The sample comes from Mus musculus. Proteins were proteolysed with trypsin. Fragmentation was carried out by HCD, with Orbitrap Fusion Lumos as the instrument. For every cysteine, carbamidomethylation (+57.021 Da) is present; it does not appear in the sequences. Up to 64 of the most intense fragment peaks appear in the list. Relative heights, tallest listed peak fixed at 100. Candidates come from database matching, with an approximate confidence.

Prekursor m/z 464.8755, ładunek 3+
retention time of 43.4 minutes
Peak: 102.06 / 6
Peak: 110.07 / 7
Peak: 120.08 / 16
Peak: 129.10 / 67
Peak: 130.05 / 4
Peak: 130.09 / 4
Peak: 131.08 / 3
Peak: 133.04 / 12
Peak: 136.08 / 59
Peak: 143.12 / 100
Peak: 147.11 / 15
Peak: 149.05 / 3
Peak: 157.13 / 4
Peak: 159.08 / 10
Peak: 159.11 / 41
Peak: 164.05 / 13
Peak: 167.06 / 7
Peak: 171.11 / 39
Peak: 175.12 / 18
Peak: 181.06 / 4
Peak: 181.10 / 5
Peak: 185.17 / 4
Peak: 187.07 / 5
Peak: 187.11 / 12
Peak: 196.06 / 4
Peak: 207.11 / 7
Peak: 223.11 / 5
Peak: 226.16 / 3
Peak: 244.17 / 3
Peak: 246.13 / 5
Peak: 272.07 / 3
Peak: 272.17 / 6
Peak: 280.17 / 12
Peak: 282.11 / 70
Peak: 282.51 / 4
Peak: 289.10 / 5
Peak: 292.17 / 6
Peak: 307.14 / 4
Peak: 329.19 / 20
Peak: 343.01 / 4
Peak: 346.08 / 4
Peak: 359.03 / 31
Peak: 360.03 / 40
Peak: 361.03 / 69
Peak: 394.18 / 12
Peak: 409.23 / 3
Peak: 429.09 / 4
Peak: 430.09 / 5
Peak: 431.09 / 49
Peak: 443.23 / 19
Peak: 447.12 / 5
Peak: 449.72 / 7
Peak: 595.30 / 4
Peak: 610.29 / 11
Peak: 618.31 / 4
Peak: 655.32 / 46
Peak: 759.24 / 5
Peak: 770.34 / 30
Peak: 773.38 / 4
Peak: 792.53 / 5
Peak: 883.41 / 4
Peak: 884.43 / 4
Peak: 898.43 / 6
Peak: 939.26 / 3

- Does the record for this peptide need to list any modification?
  No, none.

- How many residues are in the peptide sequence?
  Its length is 11 residues.

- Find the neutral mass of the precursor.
  From (m/z − 1.00728) × 3 we get 1391.605 Da.

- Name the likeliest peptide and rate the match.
  SVYCLNSCHPR (fairly high)

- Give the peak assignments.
  110.07: H immonium; 133.04: C(cam) immonium; 136.08: Y immonium; 159.11: a2; 175.12: y1; 187.11: b2; 272.17: y2; 409.23: y3; 770.34: y6; 883.41: y7
Likely interfering peptide: GLASYKDPDNPGR [z=3] - 171.11: b2; 329.19: y3; 443.23: y4; 655.32: y6; 898.43: y8